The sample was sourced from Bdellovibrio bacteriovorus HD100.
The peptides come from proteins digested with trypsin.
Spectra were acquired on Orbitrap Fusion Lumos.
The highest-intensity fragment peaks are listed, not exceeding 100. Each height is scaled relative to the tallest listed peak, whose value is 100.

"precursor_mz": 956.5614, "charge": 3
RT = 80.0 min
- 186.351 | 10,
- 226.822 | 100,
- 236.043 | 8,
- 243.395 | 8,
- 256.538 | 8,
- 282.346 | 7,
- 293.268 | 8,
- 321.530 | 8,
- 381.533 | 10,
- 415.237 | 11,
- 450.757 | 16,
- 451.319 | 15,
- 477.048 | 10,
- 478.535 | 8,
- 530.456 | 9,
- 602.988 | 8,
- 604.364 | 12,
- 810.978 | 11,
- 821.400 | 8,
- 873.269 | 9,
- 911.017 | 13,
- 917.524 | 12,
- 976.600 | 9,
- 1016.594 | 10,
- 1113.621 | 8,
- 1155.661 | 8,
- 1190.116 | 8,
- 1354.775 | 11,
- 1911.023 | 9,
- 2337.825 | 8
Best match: [+304.2071]-ALDEALVK[+304.2071]GDEAAVNAQLK[+304.2071]
Reliability: highly likely
Modifications: a TMTpro tag on the N-terminus, a TMTpro tag on K8 and a TMTpro tag on K19 | Theoretical neutral mass: 2866.6586 Da | Precursor error: +1.3 ppm | Matched intensity: 21% | Backbone bonds with an ion: 7 of 18 | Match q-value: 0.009 | Organism: Bdellovibrio bacteriovorus | Residues the ladder does not order: A1-D3, E4-L6, K8-D10, E11-A12, V14-L18
Explained peaks: y1 451.319 | b12++ 911.017 | b3 604.364 | b6 917.524 | b10++ 810.978 | b7 1016.594 | y6 976.600